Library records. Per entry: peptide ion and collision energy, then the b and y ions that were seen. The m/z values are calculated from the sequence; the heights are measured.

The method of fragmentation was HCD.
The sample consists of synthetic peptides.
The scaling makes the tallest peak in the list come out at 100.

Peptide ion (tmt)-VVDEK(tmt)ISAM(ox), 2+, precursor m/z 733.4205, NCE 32
166.053 11 y1+
237.090 4 y2+
329.239 64 b1+
428.307 29 b2+
515.321 54 b5++
543.334 100 b3+
571.863 73 b6++
615.379 91 b7++
650.897 71 b8++
672.377 27 b4+
794.464 7 y5+
923.507 29 y6+
1029.635 10 b5+
1038.534 14 y7+
1137.602 26 y8+
1142.719 11 b6+

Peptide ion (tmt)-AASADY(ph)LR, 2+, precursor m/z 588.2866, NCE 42
175.119 100 y1+
288.203 7 y2+
301.207 40 b1+
372.244 16 b2+
459.276 15 b3+
530.314 11 b4+
531.233 33 y3+
645.341 64 b5+
717.297 3 y5+
804.329 4 y6+
875.366 3 y7+
888.370 7 b6+

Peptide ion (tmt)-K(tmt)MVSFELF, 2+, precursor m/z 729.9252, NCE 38
166.086 6 y1+
279.170 6 y2+
452.788 35 b4++
526.322 26 b5++
587.428 6 b1+
590.844 100 b6++
647.386 16 b7++
718.469 5 b2+
817.537 5 b3+
904.569 6 b4+
1051.637 4 b5+
1180.680 7 b6+

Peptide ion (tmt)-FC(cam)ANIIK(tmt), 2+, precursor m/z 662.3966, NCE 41
376.276 62 y1+
377.239 35 b1+
489.360 39 y2+
537.269 42 b2+
602.444 13 y3+
608.306 27 b3+
716.487 13 y4+
722.349 100 b4+
787.524 10 y5+
835.433 38 b5+
947.555 13 y6+
948.517 15 b6+

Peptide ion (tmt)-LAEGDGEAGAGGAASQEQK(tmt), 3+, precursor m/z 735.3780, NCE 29
317.192 4 y3++
343.254 11 b1+
376.276 76 y1+
381.221 7 y4++
414.291 15 b2+
424.737 5 y5++
504.334 80 y2+
543.334 19 b3+
552.796 5 y9++
600.355 6 b4+
633.377 94 y3+
715.382 43 b5+
761.435 50 y4+
772.404 31 b6+
848.468 100 y5+
901.446 88 b7+
919.505 65 y6+
931.440 7 y18++
972.484 46 b8+
990.542 13 y7+
1029.505 43 b9+
1047.563 21 y8+
1100.542 41 b10+
1104.585 36 y9+
1157.564 18 b11+
1175.622 5 y10+
1214.585 21 b12+
1232.643 11 y11+
1285.622 25 b13+
1356.659 16 b14+
1443.691 7 b15+

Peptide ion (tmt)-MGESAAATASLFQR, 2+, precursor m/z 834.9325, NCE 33
175.119 100 y1+
303.178 16 y2+
361.211 92 b1+
418.232 26 b2+
450.246 16 y3+
518.283 2 y10++
547.275 78 b3+
563.330 10 y4+
634.307 33 b4+
650.362 11 y5+
705.344 43 b5+
721.399 16 y6+
776.381 47 b6+
822.447 20 y7+
847.418 49 b7+
893.484 24 y8+
948.466 21 b8+
964.521 25 y9+
1019.503 18 b9+
1035.558 20 y10+
1106.535 24 b10+
1122.590 39 y11+
1219.619 10 b11+
1251.633 9 y12+
1308.654 42 y13+
1366.687 9 b12+
1494.746 10 b13+

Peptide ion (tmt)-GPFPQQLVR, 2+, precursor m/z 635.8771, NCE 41
175.119 49 y1+
274.187 6 y2+
287.192 29 b1+
370.724 2 y6++
384.244 6 b2+
387.271 5 y3+
444.259 1 y7++
515.330 5 y4+
531.313 100 b3+
628.366 2 b4+
643.389 3 y5+
740.441 24 y6+
756.424 28 b5+
884.483 22 b6+
887.510 4 y7+
984.562 14 y8+
997.567 6 b7+

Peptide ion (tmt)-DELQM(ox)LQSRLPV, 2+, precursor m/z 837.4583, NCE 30
215.139 100 y2+
328.223 13 y3+
345.197 89 b1+
474.240 80 b2+
484.324 18 y4+
571.356 26 y5+
587.324 51 b3+
665.363 5 y11++
673.850 83 b9++
699.415 22 y6+
715.382 64 b4+
730.392 66 b10++
778.919 17 b11++
812.499 24 y7+
862.418 25 b5+
959.534 8 y8+
975.502 16 b6+
1087.593 7 y9+
1103.560 8 b7+
1200.677 8 y10+
1329.719 17 y11+

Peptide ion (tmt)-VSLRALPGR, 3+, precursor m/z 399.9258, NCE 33
165.100 20 y3++
175.119 53 y1+
329.193 100 y3+
329.239 20 b1+
343.232 47 b4++
378.750 27 b5++
416.271 47 b2+
435.292 67 b6++
442.277 27 y4+
512.329 47 b8++
513.314 53 y5+
529.355 20 b3+

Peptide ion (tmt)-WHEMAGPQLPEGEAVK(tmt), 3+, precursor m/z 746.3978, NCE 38
277.158 5 b2++
341.679 56 b3++
376.276 73 y1+
407.199 31 b4++
416.250 16 b1+
442.718 28 b5++
471.229 56 b6++
475.344 35 y2+
479.774 16 y7++
519.755 22 b7++
546.381 39 y3+
553.308 21 b2+
583.784 22 b8++
675.424 14 y4+
682.351 45 b3+
732.445 48 y5+
813.392 46 b4+
861.488 23 y6+
884.429 37 b5+
941.450 57 b6+
958.541 100 y7+
1071.625 6 y8+
1166.561 12 b8+
1279.646 7 b9+

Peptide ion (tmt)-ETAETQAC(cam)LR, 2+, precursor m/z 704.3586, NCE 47
175.119 100 y1+
288.203 19 y2+
359.213 52 b1+
448.234 8 y3+
460.260 32 b2+
519.271 9 y4+
531.298 36 b3+
647.329 5 y5+
660.340 48 b4+
748.377 12 y6+
761.388 16 b5+
877.420 3 y7+
889.446 11 b6+
948.457 5 y8+
960.484 5 b7+
1049.504 7 y9+